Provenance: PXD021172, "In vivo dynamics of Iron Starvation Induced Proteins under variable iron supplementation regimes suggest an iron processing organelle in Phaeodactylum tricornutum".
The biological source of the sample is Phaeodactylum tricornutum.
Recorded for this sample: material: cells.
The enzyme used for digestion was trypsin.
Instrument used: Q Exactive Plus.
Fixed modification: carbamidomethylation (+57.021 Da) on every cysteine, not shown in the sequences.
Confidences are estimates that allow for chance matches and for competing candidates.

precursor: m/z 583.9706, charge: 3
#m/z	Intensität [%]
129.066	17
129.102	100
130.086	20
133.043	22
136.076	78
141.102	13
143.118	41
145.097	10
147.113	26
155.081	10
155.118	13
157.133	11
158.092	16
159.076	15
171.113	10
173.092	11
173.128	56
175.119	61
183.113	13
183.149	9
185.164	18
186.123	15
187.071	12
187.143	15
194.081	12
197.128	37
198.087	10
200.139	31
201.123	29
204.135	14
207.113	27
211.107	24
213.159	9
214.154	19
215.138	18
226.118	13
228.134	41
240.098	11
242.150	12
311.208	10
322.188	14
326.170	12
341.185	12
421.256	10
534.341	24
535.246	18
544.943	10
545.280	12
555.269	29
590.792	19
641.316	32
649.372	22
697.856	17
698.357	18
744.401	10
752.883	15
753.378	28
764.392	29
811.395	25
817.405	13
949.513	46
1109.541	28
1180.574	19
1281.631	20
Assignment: VQQLTACGKDDLVFR (very strong)
Monoisotopic mass: 1748.8880 Da
Precursor mass error: +1.2 ppm
Matched intensity: 41%
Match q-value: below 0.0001
Protein: UDP-glucose 4-epimerase (GALE1, B5Y3S0)
Observed mass: 1748.890 Da
Peak identities: C(cam) immonium = 133.043, y1-NH3 = 158.092, y1 = 175.119, a2 = 200.139, b2-NH3 = 211.107, b2 = 228.134, y2 = 322.188, y3 = 421.256, y4 = 534.341, y9++ = 555.269, y10++ = 590.792, y11++ = 641.316, y5 = 649.372, y12++ = 697.856, y12++ isotope = 698.357, y13-H2O++ = 752.883, y13-NH3++ = 753.378, y6 = 764.392, y14-NH3++ = 817.405, y8 = 949.513, y9 = 1109.541, y10 = 1180.574, y11 = 1281.631